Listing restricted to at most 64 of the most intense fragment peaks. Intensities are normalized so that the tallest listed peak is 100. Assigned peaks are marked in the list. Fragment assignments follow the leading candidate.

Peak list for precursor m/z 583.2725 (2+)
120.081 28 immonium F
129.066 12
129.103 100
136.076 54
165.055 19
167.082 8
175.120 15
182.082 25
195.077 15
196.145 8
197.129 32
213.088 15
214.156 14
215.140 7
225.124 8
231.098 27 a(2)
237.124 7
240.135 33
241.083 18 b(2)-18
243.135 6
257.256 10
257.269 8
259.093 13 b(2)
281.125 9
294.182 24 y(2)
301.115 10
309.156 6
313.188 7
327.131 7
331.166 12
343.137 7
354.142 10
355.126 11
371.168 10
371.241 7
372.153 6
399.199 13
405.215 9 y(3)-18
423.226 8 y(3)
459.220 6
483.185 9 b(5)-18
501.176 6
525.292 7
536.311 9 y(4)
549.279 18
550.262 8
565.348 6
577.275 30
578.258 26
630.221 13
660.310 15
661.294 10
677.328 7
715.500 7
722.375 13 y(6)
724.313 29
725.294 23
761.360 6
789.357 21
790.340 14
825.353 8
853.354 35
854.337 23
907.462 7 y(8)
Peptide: EEANGEIEKF (0.99)
Elemental formula: C50H76N12O20 | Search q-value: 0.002 | Order not fixed by the main ion series: A3-N4, G5-E6, K9-F10

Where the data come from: This one is from Homo sapiens. Conditions of this sample: material: lung tumor tissue; clinical group: non-small cell lung carcinoma; extract: MHC class I immunoprecipitation (W6/32), eluted peptides. Enzyme field: none; sample not digested. Recorded on orbitrap.